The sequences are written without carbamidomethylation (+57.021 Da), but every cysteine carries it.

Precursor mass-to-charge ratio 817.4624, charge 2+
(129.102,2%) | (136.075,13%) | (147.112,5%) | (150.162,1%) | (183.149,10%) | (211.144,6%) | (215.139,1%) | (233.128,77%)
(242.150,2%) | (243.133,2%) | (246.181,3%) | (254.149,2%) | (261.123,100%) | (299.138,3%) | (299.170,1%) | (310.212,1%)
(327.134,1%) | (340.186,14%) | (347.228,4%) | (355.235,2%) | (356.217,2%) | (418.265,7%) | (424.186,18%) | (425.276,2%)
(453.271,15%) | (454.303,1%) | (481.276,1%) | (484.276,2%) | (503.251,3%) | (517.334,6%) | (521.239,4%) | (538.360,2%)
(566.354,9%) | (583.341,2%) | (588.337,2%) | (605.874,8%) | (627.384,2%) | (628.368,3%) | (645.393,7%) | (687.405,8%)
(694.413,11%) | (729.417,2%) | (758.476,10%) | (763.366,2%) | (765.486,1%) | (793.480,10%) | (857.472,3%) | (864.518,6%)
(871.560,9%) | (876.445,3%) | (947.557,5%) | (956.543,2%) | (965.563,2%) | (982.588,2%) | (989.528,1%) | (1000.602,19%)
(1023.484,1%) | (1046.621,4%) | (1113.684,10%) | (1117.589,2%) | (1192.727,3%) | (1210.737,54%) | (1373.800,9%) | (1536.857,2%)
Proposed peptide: PYYPIELLQVATVK
How sure: 50%
Alternative assignments: PYYPLELLQVATVK [50%]
Fragment ions (first sequence):
261.123  b2
233.128  a2
1210.737  y11
1000.602  y9
424.186  b3
453.271  int(PIEL)
340.186  int(PIE)
136.075  immonium Y
694.413  int(PIELLQ)
1113.684  y10
183.149  int(PI-28)
758.476  y7
566.354  int(PIELL)
871.560  y8
1373.800  y12
605.874  y11^2+
687.405  y12^2+
645.393  y6
418.265  y4
517.334  y5
211.144  int(PI)
147.112  y1
347.228  y3
521.239  b4
876.445  b7
1192.727  y11-18
246.181  y2
503.251  int(YPIE)
628.368  y6-17
299.138  int(YY-28)
242.150  int(LQ)
1536.857  y13
484.276  int(ELLQ)
763.366  b6
129.102  y1-18
982.588  y9-18
243.133  int(IE)
1117.589  b9
627.384  y6-18
356.217  int(IEL)
355.235  int(LLQ)
454.303  int(LLQV)
215.139  int(IE-28)
327.134  int(YY)
989.528  b8
299.170  int(QVA)

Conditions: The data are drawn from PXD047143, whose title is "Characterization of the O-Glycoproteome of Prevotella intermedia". Sample source (organism): Prevotella intermedia ATCC 25611 = DSM 20706. Recorded for this sample: strain: ATCC 25611. The enzyme used for digestion was trypsin. Measured on Orbitrap Fusion Lumos.